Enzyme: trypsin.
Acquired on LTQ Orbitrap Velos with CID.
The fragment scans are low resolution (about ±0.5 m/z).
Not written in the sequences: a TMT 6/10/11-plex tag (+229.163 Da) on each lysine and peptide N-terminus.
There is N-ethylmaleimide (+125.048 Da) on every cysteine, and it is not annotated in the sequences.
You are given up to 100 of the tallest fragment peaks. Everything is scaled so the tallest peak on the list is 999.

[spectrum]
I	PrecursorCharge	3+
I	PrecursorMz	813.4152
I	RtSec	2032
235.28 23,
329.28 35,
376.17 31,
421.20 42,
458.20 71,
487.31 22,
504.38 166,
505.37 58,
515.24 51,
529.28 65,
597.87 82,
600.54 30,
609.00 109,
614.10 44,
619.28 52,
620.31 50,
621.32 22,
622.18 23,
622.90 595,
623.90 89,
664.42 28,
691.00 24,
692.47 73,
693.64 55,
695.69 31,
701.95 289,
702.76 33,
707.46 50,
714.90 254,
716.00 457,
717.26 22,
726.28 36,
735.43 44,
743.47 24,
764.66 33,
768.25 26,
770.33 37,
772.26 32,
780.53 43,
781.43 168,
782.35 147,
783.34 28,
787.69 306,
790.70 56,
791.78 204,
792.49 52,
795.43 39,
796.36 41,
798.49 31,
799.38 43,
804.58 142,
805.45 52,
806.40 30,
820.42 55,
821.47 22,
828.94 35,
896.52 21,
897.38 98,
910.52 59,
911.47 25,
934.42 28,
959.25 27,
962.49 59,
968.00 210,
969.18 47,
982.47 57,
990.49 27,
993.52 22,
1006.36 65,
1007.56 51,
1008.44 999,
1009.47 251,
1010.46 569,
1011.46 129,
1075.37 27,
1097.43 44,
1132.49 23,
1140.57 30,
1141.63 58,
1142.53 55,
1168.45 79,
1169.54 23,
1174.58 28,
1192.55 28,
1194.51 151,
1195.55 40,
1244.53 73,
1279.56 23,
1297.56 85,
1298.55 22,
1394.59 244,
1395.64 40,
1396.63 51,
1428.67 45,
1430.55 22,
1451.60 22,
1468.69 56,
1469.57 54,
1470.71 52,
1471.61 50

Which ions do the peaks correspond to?
376.17 [y1] | 504.38 [y2] | 619.28 [y3] | 782.35 [y4] | 1008.44 [y6] | 1194.51 [y7] | 597.87 [y7++] | 1428.67 [y9] | 714.90 [y9++] | 962.49 [y15++] | 515.24 [b3] | 726.28 [b5] | 897.38 [b8] | 1010.46 [b9] | 1244.53 [b11] | 622.90 [b11++] | 1430.55 [b12] | 716.00 [b12++] | 910.52 [b15++] | 968.00 [b16++] | 990.49 [y6-H2O] | 505.37 [y2 M+1] | 1009.47 [y6 M+1] | 1011.46 [b9 M+1] | 1195.55 [y7 M+1]

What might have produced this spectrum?
1. NGNPNGGGLPHWPEYDQK | 99%

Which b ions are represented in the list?
b3, b5, b8, b9, b11, b12, b15 and b16.

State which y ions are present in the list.
y1, y2, y3, y4, y6, y7, y9 and y15.

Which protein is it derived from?
Carboxylesterase 1D (Ces1d, Q8VCT4), residues 504 to 521.